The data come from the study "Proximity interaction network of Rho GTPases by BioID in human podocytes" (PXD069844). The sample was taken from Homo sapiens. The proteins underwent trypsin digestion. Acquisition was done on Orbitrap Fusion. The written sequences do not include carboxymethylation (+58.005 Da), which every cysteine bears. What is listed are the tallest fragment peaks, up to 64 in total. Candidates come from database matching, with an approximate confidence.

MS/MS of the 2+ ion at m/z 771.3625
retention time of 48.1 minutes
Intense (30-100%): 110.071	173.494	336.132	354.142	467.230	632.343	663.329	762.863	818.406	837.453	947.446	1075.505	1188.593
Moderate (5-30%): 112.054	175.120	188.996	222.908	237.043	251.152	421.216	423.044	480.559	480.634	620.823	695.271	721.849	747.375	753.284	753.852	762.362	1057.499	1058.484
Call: ESHLQEADTQIDR
Estimated confidence: near certain
Alternatives: n/a
Modified residues: none
Chemical formula: C62H100N20O26
Theoretical neutral mass: 1540.7118 Da
Precursor mass error: -0.9 ppm
Intensity explained: 68%
Backbone bonds with an ion: 8 of 12
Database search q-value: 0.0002
Species: Homo sapiens
Order not shown by the fragments: E1-S2, T9-D12
Explained peaks: [(175.120, "y1 +R"), (632.343, "y5"), (747.375, "y6 +D"), (818.406, "y7 +A"), (947.446, "y8 +E"), (1075.505, "y9 +Q"), (1188.593, "y10 +L"), (663.329, "y11²⁺ +H"), (354.142, "b3 +ESH"), (467.230, "b4 +L"), (1057.499, "y9-H2O"), (1058.484, "y9-NH3"), (336.132, "b3-H2O"), (762.362, "prec-H2O²⁺"), (762.863, "prec-NH3²⁺"), (251.152, "internal-HL"), (110.071, "immonium H")]